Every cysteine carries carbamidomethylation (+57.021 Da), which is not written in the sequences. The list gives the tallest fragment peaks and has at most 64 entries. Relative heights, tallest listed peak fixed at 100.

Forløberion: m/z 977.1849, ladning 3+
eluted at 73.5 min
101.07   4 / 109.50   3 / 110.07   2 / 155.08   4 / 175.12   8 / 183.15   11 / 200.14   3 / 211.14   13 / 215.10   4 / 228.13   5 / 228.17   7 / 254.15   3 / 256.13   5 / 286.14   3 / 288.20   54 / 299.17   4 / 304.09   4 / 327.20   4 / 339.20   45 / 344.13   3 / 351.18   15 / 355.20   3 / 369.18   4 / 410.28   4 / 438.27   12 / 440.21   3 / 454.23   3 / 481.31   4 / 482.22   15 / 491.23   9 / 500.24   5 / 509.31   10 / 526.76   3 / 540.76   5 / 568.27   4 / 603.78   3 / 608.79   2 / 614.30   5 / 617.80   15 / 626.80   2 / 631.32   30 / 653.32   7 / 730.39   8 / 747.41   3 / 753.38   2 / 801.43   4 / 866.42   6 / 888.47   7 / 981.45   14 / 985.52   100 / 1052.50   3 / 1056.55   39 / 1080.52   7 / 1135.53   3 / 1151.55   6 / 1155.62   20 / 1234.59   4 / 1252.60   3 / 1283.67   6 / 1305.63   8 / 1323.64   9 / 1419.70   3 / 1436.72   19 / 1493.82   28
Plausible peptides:
1) VNHMPSTVDVATALPLQVAPSAVPMDLR - 0.99
Modifications: none
Chemical formula: C128H213N35O39S2
Calculated mass: 2928.5201 Da
Intensity explained: 91%
Cleavages seen: 19 of 27
Protein match: Histone deacetylase 4 (HDAC4, P56524)
Protein positions: 25-52
Organism: Homo sapiens
Precursor neutral mass: 2928.533 Da
Labelled peaks:
101.07   4 "immonium Q" / 109.50   3 "?" / 110.07   2 "immonium H" / 155.08   4 "?" / 175.12   8 "y1" / 183.15   11 "internal-LP-CO" / 200.14   3 "internal-QV-CO" / 211.14   13 "internal-LP" / 215.10   4 "internal-VD" / 228.13   5 "internal-QV" / 228.17   7 "?" / 254.15   3 "?" / 256.13   5 "internal-APS" / 286.14   3 "internal-PST" / 288.20   54 "y2" / 299.17   4 "internal-QVA" / 304.09   4 "?" / 327.20   4 "?" / 339.20   45 "internal-PLQ" / 344.13   3 "internal-PMD" / 351.18   15 "b3" / 355.20   3 "internal-VAPS" / 369.18   4 "?" / 410.28   4 "?" / 438.27   12 "internal-PLQV" / 440.21   3 "?" / 454.23   3 "a4" / 481.31   4 "?" / 482.22   15 "b4" / 491.23   9 "b9++" / 500.24   5 "internal-PSTVD" / 509.31   10 "internal-PLQVA" / 526.76   3 "?" / 540.76   5 "b10++" / 568.27   4 "?" / 603.78   3 "?" / 608.79   2 "?" / 614.30   5 "y5-NH3" / 617.80   15 "b12-H2O++" / 626.80   2 "b12++" / 631.32   30 "y5" / 653.32   7 "b13-H2O++" / 730.39   8 "y6" / 747.41   3 "y14++" / 753.38   2 "?" / 801.43   4 "y7" / 866.42   6 "b8" / 888.47   7 "y8" / 981.45   14 "b9" / 985.52   100 "y9" / 1052.50   3 "?" / 1056.55   39 "y10" / 1080.52   7 "b10" / 1135.53   3 "?" / 1151.55   6 "b11" / 1155.62   20 "y11" / 1234.59   4 "b12-H2O" / 1252.60   3 "b12" / 1283.67   6 "y12" / 1305.63   8 "b13-H2O" / 1323.64   9 "b13" / 1419.70   3 "b14-NH3" / 1436.72   19 "b14" / 1493.82   28 "y14"

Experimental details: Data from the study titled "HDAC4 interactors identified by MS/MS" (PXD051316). This sample is of Homo sapiens origin. The peptides come from proteins digested with trypsin. The experiment used HCD for fragmentation.